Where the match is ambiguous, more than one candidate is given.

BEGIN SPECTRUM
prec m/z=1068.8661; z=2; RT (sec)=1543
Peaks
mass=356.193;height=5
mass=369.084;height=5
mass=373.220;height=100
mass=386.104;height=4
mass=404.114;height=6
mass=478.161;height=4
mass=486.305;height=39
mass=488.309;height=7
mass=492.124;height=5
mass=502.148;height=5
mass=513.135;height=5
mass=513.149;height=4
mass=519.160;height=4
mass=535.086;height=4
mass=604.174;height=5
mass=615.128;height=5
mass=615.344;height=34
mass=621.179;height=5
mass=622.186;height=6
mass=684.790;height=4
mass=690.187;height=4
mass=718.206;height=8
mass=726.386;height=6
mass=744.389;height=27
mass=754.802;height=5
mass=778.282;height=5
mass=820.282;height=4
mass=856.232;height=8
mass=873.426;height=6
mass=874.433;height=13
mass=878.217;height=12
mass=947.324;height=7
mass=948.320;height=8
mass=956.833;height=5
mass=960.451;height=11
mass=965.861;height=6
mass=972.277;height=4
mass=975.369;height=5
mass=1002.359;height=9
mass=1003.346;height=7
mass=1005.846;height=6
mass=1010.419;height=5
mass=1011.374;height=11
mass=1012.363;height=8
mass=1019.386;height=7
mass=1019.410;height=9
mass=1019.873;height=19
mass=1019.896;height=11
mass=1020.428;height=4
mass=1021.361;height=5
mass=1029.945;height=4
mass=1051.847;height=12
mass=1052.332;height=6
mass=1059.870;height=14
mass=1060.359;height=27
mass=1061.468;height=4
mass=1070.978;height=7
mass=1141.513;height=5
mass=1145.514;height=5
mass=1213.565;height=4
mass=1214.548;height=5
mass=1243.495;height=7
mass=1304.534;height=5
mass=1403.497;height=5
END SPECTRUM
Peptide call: QDC(cam)C(cam)GNC(cam)S(ph)DSEEELPTR
Est. probability: 80%
Other contenders: QDC(cam)C(cam)GNC(cam)SDS(ph)EEELPTR [20%]
Same sequence; the site is what is uncertain.
From protein: G protein-coupled receptor kinase 6 (GRK6, P43250)
Protein's organism: Homo sapiens
Identified fragments for the first candidate: 356.193 [y3-NH3], 373.220 [y3], 486.305 [y4], 615.344 [y5], 621.179 [b5], 718.206 [b6-NH3], 726.386 [y6-H2O], 744.389 [y6], 778.282 [y13-H2O++], 873.426 [y7], 878.217 [b7-NH3], 947.324 [y15++], 960.451 [y8], 1019.873 [p-H3PO4++], 1059.870 [p-H2O++], 1060.359 [p-NH3++], 1304.534 [y11-H3PO4]

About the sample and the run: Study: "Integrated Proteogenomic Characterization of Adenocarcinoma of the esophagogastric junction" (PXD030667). Organism(s): Homo sapiens. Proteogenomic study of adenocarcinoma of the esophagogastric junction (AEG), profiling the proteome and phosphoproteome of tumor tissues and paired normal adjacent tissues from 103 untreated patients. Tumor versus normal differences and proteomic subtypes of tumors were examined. The peptides result from digestion with trypsin. Which instrument? autoflex.